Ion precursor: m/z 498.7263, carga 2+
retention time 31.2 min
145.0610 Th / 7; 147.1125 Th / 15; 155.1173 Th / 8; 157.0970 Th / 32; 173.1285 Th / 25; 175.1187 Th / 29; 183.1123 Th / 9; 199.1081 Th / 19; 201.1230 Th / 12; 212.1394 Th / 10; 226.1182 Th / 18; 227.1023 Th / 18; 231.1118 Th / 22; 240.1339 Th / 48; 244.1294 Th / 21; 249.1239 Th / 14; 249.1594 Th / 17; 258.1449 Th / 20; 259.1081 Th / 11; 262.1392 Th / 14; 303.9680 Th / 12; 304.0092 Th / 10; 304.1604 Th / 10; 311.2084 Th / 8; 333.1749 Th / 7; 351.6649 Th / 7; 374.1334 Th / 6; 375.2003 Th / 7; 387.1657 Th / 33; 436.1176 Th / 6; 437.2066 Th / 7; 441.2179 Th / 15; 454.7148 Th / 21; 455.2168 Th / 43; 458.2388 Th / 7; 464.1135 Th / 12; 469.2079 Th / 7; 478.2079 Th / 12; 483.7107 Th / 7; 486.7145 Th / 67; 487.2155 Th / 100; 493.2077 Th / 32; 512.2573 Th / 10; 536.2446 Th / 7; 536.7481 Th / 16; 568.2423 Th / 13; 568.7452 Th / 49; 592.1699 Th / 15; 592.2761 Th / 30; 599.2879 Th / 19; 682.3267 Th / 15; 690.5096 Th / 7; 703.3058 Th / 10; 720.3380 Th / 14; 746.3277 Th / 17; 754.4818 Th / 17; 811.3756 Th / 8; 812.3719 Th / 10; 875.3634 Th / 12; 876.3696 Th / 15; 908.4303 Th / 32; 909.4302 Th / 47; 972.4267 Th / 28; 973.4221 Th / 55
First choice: EFQVC[Carbamidomethyl]ADK
Confidence: 99%
Modified residues: carbamidomethylation on C5
Theoretical neutral mass: 995.4382 Da
Error: -0.2 ppm
Backbone bonds with an ion: 6 of 7
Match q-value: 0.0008
Observed mass: 995.438 Da
Residues whose order the peaks leave open: E1-F2
Peak assignments: 147.11 = y1, 244.13 = y2-18, 249.12 = a2, 259.11 = b2-18, 262.14 = y2, 333.17 = y3, 351.66 = y6-18^2, 375.20 = internal FQV, 387.17 = b3-18, 487.22 = b4-17, 493.21 = y4, 592.28 = y5, 703.31 = y6-17, 720.34 = y6

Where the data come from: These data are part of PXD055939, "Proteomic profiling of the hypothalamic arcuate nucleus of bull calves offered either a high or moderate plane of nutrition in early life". Sample origin: Bos taurus. Recorded for this sample: material: hypothalamic arcuate nucleus. Cleaved with trypsin. Mass spectrometer Q Exactive HF, fragmentation HCD.